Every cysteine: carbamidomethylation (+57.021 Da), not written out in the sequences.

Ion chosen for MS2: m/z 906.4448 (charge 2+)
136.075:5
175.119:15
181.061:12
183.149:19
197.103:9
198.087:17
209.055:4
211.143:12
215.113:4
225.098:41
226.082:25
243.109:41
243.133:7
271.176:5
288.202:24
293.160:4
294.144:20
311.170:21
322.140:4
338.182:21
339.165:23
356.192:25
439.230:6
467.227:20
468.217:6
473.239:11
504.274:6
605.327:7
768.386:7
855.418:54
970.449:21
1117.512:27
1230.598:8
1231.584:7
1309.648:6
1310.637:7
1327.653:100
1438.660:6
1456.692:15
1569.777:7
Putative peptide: QNLEPLFDSYTSELR (confidence 99%)
PTMs: none
Chemical formula: C80H122N20O28
Calculated monoisotopic mass: 1810.8737 Da
Mass error: +0.7 ppm
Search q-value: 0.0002
Organism: Homo sapiens
Neutral mass: 1810.875 Da
Identified fragments:
mz,ion
175.119,y1
288.202,y2
504.274,y4
605.327,y5
768.386,y6
855.418,y7
970.449,y8
1117.512,y9
1230.598,y10
1327.653,y11
1456.692,y12
1569.777,y13
243.109,b2
356.192,b3
271.176,y2-NH3
1309.648,y11-H2O
225.098,b2-H2O
226.082,b2-NH3
338.182,b3-H2O
339.165,b3-NH3
467.227,b4-H2O
215.113,a2
183.149,PL-CO internal
211.143,PL internal
243.133,LE internal
473.239,PLFD internal
136.075,imm. Y

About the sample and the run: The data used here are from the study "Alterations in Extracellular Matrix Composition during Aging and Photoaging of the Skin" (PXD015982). This sample is of Homo sapiens origin. The proteins underwent trypsin digestion. Acquired on LTQ Orbitrap Velos.